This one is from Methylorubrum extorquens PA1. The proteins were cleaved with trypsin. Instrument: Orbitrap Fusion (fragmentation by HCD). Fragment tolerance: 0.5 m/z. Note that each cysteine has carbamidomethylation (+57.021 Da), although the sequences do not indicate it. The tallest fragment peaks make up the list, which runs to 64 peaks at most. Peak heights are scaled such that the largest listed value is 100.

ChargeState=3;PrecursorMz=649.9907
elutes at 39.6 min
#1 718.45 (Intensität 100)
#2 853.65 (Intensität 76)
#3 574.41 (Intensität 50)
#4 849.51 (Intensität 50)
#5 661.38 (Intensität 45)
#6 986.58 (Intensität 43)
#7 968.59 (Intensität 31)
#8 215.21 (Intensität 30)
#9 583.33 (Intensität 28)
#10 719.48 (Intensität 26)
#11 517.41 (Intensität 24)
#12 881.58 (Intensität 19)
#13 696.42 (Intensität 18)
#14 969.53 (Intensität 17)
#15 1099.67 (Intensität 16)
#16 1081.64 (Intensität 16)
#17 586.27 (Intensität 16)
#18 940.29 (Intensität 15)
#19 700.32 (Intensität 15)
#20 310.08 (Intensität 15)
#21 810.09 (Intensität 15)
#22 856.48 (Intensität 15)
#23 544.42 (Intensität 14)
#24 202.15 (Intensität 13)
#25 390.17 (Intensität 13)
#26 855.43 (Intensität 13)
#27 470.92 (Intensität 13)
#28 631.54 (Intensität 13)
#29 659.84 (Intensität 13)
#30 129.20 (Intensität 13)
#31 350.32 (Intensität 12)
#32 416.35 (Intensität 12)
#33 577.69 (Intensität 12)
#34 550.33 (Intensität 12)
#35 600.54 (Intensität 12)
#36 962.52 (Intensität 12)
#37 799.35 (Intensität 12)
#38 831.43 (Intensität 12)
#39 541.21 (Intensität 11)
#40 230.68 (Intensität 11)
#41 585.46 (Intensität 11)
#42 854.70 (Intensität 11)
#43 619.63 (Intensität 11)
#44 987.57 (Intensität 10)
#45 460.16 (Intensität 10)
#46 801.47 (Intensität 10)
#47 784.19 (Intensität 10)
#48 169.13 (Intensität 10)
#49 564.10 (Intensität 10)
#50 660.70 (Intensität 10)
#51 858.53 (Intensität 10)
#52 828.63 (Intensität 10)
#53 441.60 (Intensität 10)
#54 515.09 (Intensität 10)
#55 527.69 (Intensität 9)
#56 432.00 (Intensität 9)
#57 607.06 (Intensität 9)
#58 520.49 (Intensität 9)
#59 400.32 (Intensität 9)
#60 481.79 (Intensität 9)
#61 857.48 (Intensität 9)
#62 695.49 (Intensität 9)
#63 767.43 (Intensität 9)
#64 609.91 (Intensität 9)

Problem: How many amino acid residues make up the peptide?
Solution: Number of residues: 19.

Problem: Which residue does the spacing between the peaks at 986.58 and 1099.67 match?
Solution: The interval measures 113.09 and matches leucine or isoleucine (L/I), residue mass 113.08.

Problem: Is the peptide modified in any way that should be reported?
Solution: Nope.

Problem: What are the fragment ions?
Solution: y4 2+ (230.68), y5 (517.41), y6 (574.41), y7 (661.38), y8 (718.45), y9 (849.51), y10 (962.52), y10 2+ (481.79), y14 2+ (695.49), y16 2+ (810.09), y17 2+ (853.65), b9 (986.58), b10 (1099.67), b10 2+ (550.33), b8-NH3 (856.48), b9-H2O (968.59), b10-H2O (1081.64), a2 (215.21), a4 or y9-H2O 2+ (416.35), b11-H2O 2+ or y18 3+ (607.06), y8 isotope (719.48), b8-NH3 isotope (857.48), b9-H2O isotope (969.53), b9 isotope (987.57)

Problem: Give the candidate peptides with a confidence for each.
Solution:
1. EISNDRTGIIMGSGGPSTR - 99%